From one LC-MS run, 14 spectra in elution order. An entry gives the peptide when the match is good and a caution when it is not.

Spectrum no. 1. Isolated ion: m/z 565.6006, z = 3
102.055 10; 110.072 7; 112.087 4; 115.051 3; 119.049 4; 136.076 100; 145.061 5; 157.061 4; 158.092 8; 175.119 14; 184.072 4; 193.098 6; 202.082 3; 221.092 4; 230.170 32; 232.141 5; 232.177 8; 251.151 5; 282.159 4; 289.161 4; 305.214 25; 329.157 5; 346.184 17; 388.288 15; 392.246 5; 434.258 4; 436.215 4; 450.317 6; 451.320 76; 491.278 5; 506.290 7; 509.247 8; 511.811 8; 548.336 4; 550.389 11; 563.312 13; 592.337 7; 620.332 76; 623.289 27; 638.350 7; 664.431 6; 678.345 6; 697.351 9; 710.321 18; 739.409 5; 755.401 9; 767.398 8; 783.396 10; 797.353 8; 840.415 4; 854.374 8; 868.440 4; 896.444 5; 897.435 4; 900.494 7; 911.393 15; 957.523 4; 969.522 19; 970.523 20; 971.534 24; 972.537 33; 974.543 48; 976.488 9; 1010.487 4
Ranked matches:
1) [+304.2071]-SGGGGYGGSSGGYGGGR at M+1, firm
Formula: C63[13C]7H105N21[15N]2O26 | Precursor neutral mass: 1693.780 Da (M+1 peak) | Residues whose order the peaks leave open: none
Peak labels: 175.119: y1; 232.141: y2; 289.161: y3; 346.184: y4; 509.247: y5; 623.289: y7; 710.321: y8; 797.353: y9; 854.374: y10; 911.393: y11; 392.246: b1; 506.290: b3; 563.312: b4; 620.332: b5; 783.396: b6; 840.415: b7; 897.435: b8; 158.092: y1-NH3; 329.157: y4-NH3; 592.337: a5; 755.401: a6; 115.051: GG internal; 145.061: GS internal; 184.072: GGS-H2O internal; 193.098: GY-CO internal; 202.082: GGS internal; 221.092: GY internal; 112.087: imm(R-NH3); 136.076: imm(Y); 305.214: intact tag

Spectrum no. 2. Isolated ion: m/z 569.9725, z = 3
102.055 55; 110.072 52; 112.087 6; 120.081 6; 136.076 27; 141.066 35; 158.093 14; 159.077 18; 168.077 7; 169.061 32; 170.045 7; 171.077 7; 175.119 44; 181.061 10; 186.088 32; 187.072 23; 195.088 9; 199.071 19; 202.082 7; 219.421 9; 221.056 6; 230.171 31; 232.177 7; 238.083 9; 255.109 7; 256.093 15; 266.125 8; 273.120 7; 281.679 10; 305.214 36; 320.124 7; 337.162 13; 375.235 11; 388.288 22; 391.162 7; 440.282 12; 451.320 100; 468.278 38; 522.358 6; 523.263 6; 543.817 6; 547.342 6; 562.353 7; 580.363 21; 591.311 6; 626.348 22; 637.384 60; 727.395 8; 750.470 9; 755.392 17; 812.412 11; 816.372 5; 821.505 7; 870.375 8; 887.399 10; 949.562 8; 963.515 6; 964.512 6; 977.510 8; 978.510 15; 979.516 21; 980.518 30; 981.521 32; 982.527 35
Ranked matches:
1) ANSYSVHGAALGEK[+304.2071], firm
Formula: C68[13C]7H119N19[15N]2O24 | Precursor mass error: +2.6 ppm | Precursor neutral mass: 1706.896 Da | Residues whose order the peaks leave open: A1-N2, Y4-V6, G8-A9
Peak labels: 451.320: y1; 580.363: y2; 637.384: y3; 750.470: y4; 821.505: y5; 949.562: y7; 543.817: y8^2; 186.088: b2; 273.120: b3; 887.399: b9; 562.353: y2-H2O; 281.679: y2-H2O^2; 168.077: b2-H2O; 169.061: b2-NH3; 255.109: b3-H2O; 256.093: b3-NH3; 870.375: b9-NH3; 158.093: a2; 266.125: HGA internal; 337.162: HGAA internal; 102.055: imm(E); 110.072: imm(H); 136.076: imm(Y); 305.214: intact tag

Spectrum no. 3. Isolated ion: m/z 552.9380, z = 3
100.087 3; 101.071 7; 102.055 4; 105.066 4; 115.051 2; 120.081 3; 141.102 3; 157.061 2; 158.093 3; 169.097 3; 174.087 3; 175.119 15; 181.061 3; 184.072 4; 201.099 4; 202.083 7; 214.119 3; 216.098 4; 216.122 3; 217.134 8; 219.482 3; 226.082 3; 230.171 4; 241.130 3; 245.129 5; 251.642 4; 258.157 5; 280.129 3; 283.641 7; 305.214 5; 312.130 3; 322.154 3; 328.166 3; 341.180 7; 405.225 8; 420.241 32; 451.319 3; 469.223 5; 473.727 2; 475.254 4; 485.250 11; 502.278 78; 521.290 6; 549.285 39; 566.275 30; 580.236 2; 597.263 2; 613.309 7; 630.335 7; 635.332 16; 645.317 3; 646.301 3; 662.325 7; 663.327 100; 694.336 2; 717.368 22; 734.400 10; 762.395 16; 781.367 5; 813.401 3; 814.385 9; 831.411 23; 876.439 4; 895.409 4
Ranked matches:
1) [+304.2071]-DENVNSQPFM[+15.9949]R, firm
Formula: C63[13C]7H110N18[15N]2O24S | Precursor mass error: +1.4 ppm | Precursor neutral mass: 1655.792 Da | Residues whose order the peaks leave open: none
Peak labels: 175.119: y1; 322.154: y2; 469.223: y3; 566.275: y4; 283.641: y4^2; 694.336: y5; 781.367: y6; 895.409: y7; 420.241: b1; 549.285: b2; 663.327: b3; 762.395: b4; 876.439: b5; 158.093: y1-NH3; 258.157: y2-CH4SO; 405.225: y3-CH4SO; 502.278: y4-CH4SO; 251.642: y4-CH4SO^2; 630.335: y5-CH4SO; 717.368: y6-CH4SO; 831.411: y7-CH4SO; 645.317: b3-H2O; 646.301: b3-NH3; 521.290: a2; 635.332: a3; 734.400: a4; 174.087: NS-CO internal; 184.072: NS-H2O internal; 202.083: NS internal; 214.119: NV internal; 216.098: SQ internal; 217.134: PF-CO internal; 245.129: PF internal; 101.071: imm(Q); 102.055: imm(E); 120.081: imm(F); 305.214: intact tag

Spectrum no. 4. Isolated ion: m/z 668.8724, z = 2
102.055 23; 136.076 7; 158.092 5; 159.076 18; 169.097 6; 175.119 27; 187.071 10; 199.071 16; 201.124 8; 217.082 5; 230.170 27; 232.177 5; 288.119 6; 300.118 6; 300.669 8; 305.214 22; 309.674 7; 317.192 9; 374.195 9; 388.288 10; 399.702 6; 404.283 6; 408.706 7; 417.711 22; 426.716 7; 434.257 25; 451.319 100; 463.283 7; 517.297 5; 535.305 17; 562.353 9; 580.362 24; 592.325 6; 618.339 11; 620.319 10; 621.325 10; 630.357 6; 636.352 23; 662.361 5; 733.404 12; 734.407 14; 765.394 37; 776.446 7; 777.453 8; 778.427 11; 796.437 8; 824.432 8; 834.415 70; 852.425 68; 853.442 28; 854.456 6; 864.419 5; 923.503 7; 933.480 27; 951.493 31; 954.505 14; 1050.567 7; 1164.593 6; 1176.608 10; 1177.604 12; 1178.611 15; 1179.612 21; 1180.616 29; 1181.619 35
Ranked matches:
1) [+304.2071]-VSSEALEAAR, fair
Precursor neutral mass: 1335.730 Da
Peak labels: 175.119: y1; 317.192: y3; 630.357: y6; 404.283: b1; 778.427: b5; 158.092: y1-NH3; 102.055: imm(E); 305.214: intact tag

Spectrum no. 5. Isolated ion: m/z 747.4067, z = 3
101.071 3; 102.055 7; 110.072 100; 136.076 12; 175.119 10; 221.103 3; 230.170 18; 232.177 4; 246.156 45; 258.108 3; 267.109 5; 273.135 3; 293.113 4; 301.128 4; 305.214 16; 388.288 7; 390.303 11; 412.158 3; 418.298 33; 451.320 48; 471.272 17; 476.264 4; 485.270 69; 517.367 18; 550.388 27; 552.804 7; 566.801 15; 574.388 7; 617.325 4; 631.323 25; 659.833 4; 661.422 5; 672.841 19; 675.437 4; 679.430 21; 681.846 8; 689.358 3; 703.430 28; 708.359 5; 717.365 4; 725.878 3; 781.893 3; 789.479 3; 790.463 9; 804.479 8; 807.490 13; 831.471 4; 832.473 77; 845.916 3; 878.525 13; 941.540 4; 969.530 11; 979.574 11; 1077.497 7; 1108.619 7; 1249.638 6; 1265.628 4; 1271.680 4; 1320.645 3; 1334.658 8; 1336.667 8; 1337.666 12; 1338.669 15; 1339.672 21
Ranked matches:
1) [+304.2071]-IVGEEHYETAQQ[+0.9840]VK[+304.2071], firm
Formula: C87[13C]14H160N20[15N]4O32 | Precursor mass error: +0.1 ppm | Precursor neutral mass: 2239.198 Da | Residues whose order the peaks leave open: none
Peak labels: 451.320: y1; 550.388: y2; 679.430: y3; 807.490: y4; 878.525: y5; 979.574: y6; 1108.619: y7; 1271.680: y8; 418.298: b1; 517.367: b2; 574.388: b3; 703.430: b4; 832.473: b5; 969.530: b6; 485.270: b6^2; 566.801: b7^2; 631.323: b8^2; 681.846: b9^2; 717.365: b10^2; 845.916: b12^2; 661.422: y3-H2O; 789.479: y4-H2O; 790.463: y4-NH3; 476.264: b6-H2O^2; 672.841: b9-H2O^2; 708.359: b10-H2O^2; 390.303: a1; 675.437: a4; 804.479: a5; 941.540: a6; 258.108: QQ[+0.9840] internal; 267.109: EH internal; 273.135: HY-CO internal; 293.113: YE internal; 301.128: HY internal; 101.071: imm(Q); 102.055: imm(E); 110.072: imm(H); 136.076: imm(Y); 305.214: intact tag

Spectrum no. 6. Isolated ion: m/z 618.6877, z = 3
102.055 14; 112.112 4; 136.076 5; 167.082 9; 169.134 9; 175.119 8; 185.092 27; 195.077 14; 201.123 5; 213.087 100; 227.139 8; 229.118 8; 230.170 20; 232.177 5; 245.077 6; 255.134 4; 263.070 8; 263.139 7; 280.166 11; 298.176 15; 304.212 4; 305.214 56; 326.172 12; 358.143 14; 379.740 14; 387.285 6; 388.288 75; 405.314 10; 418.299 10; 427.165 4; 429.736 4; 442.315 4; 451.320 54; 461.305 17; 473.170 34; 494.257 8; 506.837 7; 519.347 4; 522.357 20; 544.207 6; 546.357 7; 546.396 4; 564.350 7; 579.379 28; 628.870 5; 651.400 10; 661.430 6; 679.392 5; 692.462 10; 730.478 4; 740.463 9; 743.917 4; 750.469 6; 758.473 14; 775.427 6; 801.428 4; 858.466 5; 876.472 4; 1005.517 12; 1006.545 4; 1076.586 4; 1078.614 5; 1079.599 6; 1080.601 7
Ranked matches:
1) [+304.2071]-IQN[+0.9840]GGTEVVEAK[+304.2071], good
Formula: C68[13C]14H138N16[15N]4O27 | Precursor mass error: +1.1 ppm | Precursor neutral mass: 1853.041 Da | Residues whose order the peaks leave open: N3-G5
Peak labels: 451.320: y1; 522.357: y2; 651.400: y3; 750.469: y4; 418.299: b1; 546.357: b2; 775.427: b5; 876.472: b6; 1005.517: b7; 858.466: b6-H2O; 102.055: imm(E); 305.214: intact tag

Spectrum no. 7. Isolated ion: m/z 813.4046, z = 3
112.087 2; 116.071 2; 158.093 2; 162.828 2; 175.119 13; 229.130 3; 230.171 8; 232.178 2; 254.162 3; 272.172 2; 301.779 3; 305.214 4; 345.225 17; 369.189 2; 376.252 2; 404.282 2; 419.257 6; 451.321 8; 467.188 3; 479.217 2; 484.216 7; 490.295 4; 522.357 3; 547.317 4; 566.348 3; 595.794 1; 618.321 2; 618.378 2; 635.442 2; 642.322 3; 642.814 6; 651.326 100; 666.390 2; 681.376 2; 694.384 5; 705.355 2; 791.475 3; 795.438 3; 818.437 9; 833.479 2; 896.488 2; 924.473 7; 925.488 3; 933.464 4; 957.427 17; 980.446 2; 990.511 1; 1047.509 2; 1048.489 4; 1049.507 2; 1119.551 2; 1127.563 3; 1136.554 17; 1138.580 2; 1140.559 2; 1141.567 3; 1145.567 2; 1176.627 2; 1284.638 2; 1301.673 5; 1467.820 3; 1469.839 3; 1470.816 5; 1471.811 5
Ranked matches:
1) [+304.2071]-NAGFTEPDPRDDLSGTDVAR at M+1, firm
Formula: C96[13C]7H162N28[15N]2O38 | Precursor neutral mass: 2437.192 Da (M+1 peak) | Residues whose order the peaks leave open: P7-D8, P9-R10, G15-D17, V18-A19
Peak labels: 175.119: y1; 345.225: y3; 618.321: y6; 705.355: y7; 818.437: y8; 933.464: y9; 1048.489: y10; 651.326: y12^2; 419.257: b1; 490.295: b2; 547.317: b3; 694.384: b4; 795.438: b5; 924.473: b6; 1136.554: b8; 158.093: y1-NH3; 229.130: y2-NH3; 642.322: y12-H2O^2; 642.814: y12-NH3^2; 666.390: a4; 254.162: PR internal; 369.189: DPR internal; 484.216: DPRD internal; 112.087: imm(R-NH3); 305.214: intact tag

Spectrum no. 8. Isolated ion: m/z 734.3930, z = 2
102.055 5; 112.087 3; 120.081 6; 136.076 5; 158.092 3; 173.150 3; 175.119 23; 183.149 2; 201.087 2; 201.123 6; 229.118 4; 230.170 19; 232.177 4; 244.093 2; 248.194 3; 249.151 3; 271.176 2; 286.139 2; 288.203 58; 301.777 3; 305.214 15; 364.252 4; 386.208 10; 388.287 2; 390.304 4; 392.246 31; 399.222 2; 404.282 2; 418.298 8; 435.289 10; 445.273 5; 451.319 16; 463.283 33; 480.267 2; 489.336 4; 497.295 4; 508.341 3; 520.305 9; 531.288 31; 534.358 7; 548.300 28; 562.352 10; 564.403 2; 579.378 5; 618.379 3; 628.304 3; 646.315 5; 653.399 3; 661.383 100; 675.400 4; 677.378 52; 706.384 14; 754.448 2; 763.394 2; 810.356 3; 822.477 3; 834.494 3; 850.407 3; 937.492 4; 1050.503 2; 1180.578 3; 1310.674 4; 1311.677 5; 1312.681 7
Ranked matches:
1) [+304.2071]-LAEGFN[+0.9840]GADLR, firm
Formula: C58[13C]7H103N15[15N]2O21 | Precursor mass error: +1.7 ppm | Precursor neutral mass: 1466.771 Da | Residues whose order the peaks leave open: G7-D9
Peak labels: 175.119: y1; 288.203: y2; 531.288: y5; 646.315: y6; 850.407: y8; 418.298: b1; 489.336: b2; 618.379: b3; 675.400: b4; 822.477: b5; 937.492: b6; 1180.578: b9; 158.092: y1-NH3; 271.176: y2-NH3; 386.208: y3-NH3; 628.304: y6-H2O; 390.304: a1; 244.093: N[+0.9840]GA internal; 102.055: imm(E); 112.087: imm(R-NH3); 120.081: imm(F); 305.214: intact tag

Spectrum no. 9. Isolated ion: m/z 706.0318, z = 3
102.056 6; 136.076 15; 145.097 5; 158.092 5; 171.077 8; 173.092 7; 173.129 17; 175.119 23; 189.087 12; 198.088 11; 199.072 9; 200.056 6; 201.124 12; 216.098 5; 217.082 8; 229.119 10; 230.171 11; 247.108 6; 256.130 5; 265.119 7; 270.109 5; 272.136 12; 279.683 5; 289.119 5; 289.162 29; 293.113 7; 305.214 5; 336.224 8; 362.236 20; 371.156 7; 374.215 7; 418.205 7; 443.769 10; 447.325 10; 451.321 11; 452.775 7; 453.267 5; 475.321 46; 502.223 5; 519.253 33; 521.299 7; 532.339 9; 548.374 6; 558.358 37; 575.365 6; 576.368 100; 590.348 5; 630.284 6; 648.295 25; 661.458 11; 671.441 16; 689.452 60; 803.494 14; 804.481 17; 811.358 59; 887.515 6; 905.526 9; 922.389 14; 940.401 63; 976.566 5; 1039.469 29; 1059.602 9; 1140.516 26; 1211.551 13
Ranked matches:
1) [+304.2071]-GITIN[+0.9840]TATVEYETENR, good
Formula: C84[13C]7H147N21[15N]2O34 | Precursor mass error: +3.7 ppm | Precursor neutral mass: 2115.074 Da | Residues whose order the peaks leave open: none
Peak labels: 175.119: y1; 289.162: y2; 418.205: y3; 519.253: y4; 648.295: y5; 811.358: y6; 940.401: y7; 1039.469: y8; 1140.516: y9; 1211.551: y10; 362.236: b1; 475.321: b2; 576.368: b3; 689.452: b4; 804.481: b5; 905.526: b6; 976.566: b7; 158.092: y1-NH3; 272.136: y2-NH3; 502.223: y4-NH3; 630.284: y5-H2O; 922.389: y7-H2O; 558.358: b3-H2O; 671.441: b4-H2O; 887.515: b6-H2O; 1059.602: b8-H2O; 447.325: a2; 548.374: a3; 661.458: a4; 145.097: TA-CO internal; 173.092: TA internal; 173.129: TV-CO internal; 189.087: N[+0.9840]T-CO internal; 199.072: N[+0.9840]T-H2O internal; 201.124: TV internal; 217.082: N[+0.9840]T internal; 229.119: IN[+0.9840] internal; 265.119: EY-CO internal; 293.113: EY internal; 102.056: imm(E); 136.076: imm(Y); 305.214: intact tag

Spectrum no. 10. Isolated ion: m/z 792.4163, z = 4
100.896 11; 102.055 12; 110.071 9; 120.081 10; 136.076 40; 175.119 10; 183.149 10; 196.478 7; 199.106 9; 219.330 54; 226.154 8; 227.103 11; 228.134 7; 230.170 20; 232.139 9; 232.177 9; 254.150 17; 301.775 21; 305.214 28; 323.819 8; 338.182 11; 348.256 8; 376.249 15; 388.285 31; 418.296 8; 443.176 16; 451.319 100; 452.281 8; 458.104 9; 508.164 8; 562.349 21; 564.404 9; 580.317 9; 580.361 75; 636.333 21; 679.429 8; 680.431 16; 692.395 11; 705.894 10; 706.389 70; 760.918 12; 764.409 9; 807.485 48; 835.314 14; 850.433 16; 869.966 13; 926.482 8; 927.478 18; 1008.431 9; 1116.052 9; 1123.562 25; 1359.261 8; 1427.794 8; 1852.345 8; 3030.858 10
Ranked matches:
1) [+304.2071]-AMEVDEK[+304.2071]PTEDYNDIGGLEK[+304.2071] at M+1, good
2) [+304.2071]-AMEVDEK[+304.2071]PTEDYN[+0.9840]DIGGLEK[+304.2071], speculative
The extra dalton could be deamidation or an isotope peak.
Formula: C119[13C]21H224N26[15N]6O47S | Precursor neutral mass: 3165.636 Da (M+1 peak) | Residues whose order the peaks leave open: M2-E3, V4-D5, E6-K7, P8-E10, Y12-D14, G16-L18
Peak labels, taking the likeliest candidate: 451.319: y1; 580.361: y2; 807.485: y5; 376.249: b1; 636.333: b3; 850.433: b5; 706.389: b7^2; 869.966: b10^2; 927.478: b11^2; 1123.562: b14^2; 562.349: y2-H2O; 452.281: y6-NH3^2; 348.256: a1; 199.106: PT internal; 228.134: IGG internal; 443.176: PTED internal; 508.164: DYND internal; 102.055: imm(E); 136.076: imm(Y); 305.214: intact tag

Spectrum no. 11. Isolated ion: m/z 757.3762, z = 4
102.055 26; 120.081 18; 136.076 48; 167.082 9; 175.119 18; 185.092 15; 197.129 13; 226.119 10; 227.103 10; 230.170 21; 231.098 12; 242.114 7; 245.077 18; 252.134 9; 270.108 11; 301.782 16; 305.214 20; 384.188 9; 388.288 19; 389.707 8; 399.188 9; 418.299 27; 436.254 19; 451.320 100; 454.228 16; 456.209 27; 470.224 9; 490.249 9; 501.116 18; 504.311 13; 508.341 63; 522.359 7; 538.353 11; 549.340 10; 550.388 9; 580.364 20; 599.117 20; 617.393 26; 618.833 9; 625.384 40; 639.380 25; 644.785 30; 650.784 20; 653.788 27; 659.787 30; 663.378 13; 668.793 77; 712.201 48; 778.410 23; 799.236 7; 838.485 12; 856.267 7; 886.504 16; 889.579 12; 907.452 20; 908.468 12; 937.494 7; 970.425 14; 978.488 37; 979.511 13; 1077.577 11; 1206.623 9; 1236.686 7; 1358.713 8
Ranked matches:
1) [+304.2071]-MLNDEAVEYEDGTPATEAQM[+15.9949]GK[+304.2071] at M+3, fair
2) [+304.2071]-MLNDEAVEYEDGTP[+15.9949]ATEAQMGK[+304.2071] at M+3, speculative
These differ only in where the modification sits.
Precursor neutral mass: 3025.476 Da (M+3 peak)
Peak labels, taking the likeliest candidate: 451.320: y1; 508.341: y2; 436.254: b1; 549.340: b2; 663.378: b3; 778.410: b4; 907.452: b5; 978.488: b6; 399.188: PATE internal; 470.224: PATEA internal; 102.055: imm(E); 136.076: imm(Y); 305.214: intact tag

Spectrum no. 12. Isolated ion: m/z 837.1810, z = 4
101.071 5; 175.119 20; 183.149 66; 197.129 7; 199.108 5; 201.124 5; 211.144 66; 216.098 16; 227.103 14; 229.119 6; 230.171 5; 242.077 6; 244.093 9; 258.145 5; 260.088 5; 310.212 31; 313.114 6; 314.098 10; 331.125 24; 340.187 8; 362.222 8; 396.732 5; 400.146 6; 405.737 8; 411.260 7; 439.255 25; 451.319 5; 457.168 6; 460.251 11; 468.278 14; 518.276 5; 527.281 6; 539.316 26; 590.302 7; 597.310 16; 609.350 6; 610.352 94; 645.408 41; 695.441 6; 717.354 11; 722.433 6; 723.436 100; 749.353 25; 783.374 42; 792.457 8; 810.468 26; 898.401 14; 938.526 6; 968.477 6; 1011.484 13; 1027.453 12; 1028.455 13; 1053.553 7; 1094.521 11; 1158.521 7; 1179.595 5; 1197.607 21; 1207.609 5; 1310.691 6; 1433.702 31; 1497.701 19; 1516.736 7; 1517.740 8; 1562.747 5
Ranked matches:
1) [+304.2071]-YAAISQDSGLVPIVEPEIM[+15.9949]LDGEHGIDR at M+1, firm
Formula: C140[13C]7H235N35[15N]2O49S | Precursor neutral mass: 3344.695 Da (M+1 peak) | Residues whose order the peaks leave open: S8-G9, P12-E15, P16-I18, G22-E23, G25-D27
Peak labels: 175.119: y1; 460.251: y4; 597.310: y5; 783.374: y7; 898.401: y8; 1011.484: y9; 1158.521: y10; 1497.701: y13; 749.353: y13^2; 968.477: y17^2; 468.278: b1; 539.316: b2; 610.352: b3; 723.436: b4; 810.468: b5; 938.526: b6; 1053.553: b7; 1197.607: b9; 1310.691: b10; 1094.521: y10-CH4SO; 1207.609: y11-CH4SO; 1433.702: y13-CH4SO; 717.354: y13-CH4SO^2; 1562.747: y14-CH4SO; 792.457: b5-H2O; 1179.595: b9-H2O; 695.441: a4; 183.149: PI-CO internal; 197.129: VP internal; 199.108: EP-CO internal; 201.124: IS internal; 211.144: PI internal; 216.098: SQ internal; 227.103: EP internal; 229.119: VE internal; 242.077: DSG-H2O internal; 244.093: QD internal; 258.145: SGL internal; 260.088: DSG internal; 310.212: LVP internal; 313.114: SQD-H2O internal; 331.125: SQD internal; 340.187: PEI internal; 439.255: PIVE internal; 101.071: imm(Q)

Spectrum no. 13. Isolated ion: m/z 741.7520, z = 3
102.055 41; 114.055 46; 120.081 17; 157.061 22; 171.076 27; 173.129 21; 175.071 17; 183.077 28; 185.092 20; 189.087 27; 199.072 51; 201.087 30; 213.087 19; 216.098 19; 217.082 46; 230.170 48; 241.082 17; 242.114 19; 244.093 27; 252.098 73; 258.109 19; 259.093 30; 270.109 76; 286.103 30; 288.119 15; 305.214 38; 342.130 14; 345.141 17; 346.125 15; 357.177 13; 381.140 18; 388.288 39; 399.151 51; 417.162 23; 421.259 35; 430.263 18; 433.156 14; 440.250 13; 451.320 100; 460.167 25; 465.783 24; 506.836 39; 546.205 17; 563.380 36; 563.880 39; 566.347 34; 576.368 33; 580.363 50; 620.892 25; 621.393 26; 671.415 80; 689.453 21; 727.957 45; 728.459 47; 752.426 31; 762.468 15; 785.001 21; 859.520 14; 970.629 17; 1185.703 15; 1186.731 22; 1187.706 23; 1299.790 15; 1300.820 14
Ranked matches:
1) [+304.2071]-GITITSAATTTFWDK[+304.2071] at M+2, fair
Precursor neutral mass: 2222.234 Da (M+2 peak)
Peak labels: 451.320: y1; 566.347: y2; 752.426: y3; 576.368: b3; 689.453: b4; 859.520: b6-H2O; 120.081: imm(F); 305.214: intact tag

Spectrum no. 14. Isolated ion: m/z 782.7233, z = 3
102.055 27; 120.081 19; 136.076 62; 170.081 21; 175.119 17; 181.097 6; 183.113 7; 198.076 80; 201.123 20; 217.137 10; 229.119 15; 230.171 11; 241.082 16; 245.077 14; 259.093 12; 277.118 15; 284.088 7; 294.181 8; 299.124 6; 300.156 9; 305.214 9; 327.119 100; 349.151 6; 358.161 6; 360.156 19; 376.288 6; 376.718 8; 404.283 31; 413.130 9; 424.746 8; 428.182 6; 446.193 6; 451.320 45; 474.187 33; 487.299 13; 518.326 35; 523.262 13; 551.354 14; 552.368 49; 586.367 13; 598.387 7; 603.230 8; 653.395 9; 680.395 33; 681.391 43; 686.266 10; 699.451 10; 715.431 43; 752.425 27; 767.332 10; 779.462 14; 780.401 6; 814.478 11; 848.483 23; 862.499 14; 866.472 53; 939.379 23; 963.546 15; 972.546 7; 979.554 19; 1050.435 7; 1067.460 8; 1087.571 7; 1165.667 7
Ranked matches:
1) [+304.2071]-VFEVSLADLQGDEDNAYR at M+1, fair
Precursor neutral mass: 2345.148 Da (M+1 peak)
Peak labels: 175.119: y1; 523.262: y4; 767.332: y6; 939.379: y8; 404.283: b1; 551.354: b2; 680.395: b3; 779.462: b4; 848.483: b5-H2O; 376.288: a1; 300.156: LAD internal; 349.151: NAY internal; 102.055: imm(E); 120.081: imm(F); 136.076: imm(Y); 305.214: intact tag

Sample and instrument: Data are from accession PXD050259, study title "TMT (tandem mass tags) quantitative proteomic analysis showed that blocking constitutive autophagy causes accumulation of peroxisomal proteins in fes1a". Sample organism: Arabidopsis thaliana. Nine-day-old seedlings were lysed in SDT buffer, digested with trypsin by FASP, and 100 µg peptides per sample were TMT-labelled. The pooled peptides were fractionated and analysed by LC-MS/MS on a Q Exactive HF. Experimental condition: material: seedlings; medium: MS solid medium. Protein cleavage by trypsin. Tandem mass spectra were obtained on Q Exactive HF by means of HCD fragmentation.